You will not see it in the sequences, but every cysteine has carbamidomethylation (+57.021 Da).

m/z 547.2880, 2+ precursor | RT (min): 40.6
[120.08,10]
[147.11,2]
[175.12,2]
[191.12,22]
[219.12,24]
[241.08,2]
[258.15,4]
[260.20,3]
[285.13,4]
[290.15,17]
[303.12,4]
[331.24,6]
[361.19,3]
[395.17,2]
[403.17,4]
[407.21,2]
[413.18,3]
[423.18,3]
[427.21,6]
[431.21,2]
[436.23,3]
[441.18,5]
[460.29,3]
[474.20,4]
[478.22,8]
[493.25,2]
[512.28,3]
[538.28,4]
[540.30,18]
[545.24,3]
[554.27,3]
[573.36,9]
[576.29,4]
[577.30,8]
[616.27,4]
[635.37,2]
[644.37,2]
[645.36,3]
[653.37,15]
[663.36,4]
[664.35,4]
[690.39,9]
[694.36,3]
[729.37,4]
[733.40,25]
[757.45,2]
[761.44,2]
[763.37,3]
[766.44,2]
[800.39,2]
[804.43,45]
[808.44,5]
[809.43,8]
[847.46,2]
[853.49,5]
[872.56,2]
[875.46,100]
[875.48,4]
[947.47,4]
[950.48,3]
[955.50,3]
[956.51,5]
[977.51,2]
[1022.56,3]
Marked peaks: imm(F) (120.08); y(1) (147.11); a(2) (191.12); b(2) (219.12); y(2) (260.20); b(3) (290.15); y(3) (331.24); b(4) (361.19); internal ACLE (474.20); p-H2O++ (538.28); y(5) (573.36); y(6) (733.40); y(7) (804.43); y(8) (875.46); b(9) (947.47)
Potential peptides:
  AFAACLEAIK (prob. 0.99)
Molecular formula: C49H80N12O14S
Monoisotopic mass: 1092.5638 Da
Matched intensity: 58%
Bonds covered: 7 of 9
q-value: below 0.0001

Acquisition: Enzymatic digestion was performed using trypsin.